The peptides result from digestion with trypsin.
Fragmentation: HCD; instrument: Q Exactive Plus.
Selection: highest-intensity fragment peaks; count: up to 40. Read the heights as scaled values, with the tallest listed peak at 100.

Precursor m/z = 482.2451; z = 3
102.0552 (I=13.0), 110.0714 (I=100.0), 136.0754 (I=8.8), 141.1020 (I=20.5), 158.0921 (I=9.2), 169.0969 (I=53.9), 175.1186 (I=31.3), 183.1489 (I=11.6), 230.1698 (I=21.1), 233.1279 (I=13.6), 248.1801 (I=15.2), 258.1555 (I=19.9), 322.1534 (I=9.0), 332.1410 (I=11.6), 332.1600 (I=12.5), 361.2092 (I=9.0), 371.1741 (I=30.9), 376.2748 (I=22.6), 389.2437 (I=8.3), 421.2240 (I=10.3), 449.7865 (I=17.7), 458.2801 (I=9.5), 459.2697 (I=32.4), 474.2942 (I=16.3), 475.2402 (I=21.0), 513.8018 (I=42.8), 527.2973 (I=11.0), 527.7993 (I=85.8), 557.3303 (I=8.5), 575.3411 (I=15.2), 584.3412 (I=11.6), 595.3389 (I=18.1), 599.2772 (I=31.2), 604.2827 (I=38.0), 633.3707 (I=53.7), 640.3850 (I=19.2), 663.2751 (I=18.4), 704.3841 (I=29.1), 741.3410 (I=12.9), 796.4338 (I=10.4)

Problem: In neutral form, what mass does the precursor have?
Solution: By the relation M = (m/z − 1.00728) × 3, M is 1443.713 Da.

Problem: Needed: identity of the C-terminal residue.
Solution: R = arginine.

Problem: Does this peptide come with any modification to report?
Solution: Yes - a TMT 6/10/11-plex tag on the N-terminus.

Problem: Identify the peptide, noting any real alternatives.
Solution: [+229.1629]-MLTEHENWR (0.99)

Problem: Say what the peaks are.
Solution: immonium H = 110.0714 | y4 = 604.2827 | y1 = 175.1186 | y5 2+ = 371.1741 | b4 = 704.3841 | whole tag = 230.1698 | y3 = 475.2402 | b2 = 474.2942 | b3 = 575.3411 | immonium E = 102.0552 | y5 = 741.3410 | b5 2+ = 421.2240 | y1-NH3 = 158.0921 | b1 = 361.2092 | b3-H2O = 557.3303

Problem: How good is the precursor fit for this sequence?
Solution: Calculated m/z 482.2450 implies an error of +0.2 ppm.

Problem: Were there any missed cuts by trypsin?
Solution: There are none.